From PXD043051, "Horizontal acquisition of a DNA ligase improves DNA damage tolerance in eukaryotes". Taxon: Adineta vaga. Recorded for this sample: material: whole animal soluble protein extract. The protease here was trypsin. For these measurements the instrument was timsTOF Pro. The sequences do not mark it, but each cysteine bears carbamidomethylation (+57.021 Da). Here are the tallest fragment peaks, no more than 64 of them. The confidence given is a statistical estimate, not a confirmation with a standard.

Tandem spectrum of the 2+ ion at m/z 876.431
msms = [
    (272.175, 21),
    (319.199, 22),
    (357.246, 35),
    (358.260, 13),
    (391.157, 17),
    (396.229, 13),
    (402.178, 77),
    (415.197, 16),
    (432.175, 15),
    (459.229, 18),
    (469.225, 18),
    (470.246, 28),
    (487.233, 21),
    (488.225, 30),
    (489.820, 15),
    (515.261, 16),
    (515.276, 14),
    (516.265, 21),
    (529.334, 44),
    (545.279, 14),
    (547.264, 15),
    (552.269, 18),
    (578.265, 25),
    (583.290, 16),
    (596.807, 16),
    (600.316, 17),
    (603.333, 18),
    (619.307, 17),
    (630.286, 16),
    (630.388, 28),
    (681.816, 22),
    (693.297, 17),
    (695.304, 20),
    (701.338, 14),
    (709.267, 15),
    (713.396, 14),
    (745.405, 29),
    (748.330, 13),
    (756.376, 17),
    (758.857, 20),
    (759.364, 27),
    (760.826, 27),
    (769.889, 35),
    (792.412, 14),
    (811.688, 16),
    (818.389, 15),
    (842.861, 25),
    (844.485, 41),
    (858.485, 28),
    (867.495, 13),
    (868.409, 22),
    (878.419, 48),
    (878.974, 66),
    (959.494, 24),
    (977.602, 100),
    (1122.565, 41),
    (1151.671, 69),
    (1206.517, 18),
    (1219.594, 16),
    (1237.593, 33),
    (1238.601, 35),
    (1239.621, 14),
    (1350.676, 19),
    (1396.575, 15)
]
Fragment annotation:
m/z 319.199: y3
m/z 529.334: y5
m/z 630.388: y6
m/z 745.405: y7
m/z 844.485: y8
m/z 959.494: y9
m/z 1122.565: y10
m/z 1237.593: y11
m/z 619.307: y11²⁺
m/z 1350.676: y12
m/z 402.178: b3
m/z 515.261: b4
m/z 630.286: b5
m/z 1219.594: y11-H2O
m/z 1206.517: b10-NH3
m/z 415.197: int(WLD)
m/z 1238.601: y11 13C
Peptide: TNWLDYDVDTPLTAK (confidence 0.70); TNWIDYDVDTPLTAK (confidence 0.30)
The sequence fits with Ile and with Leu.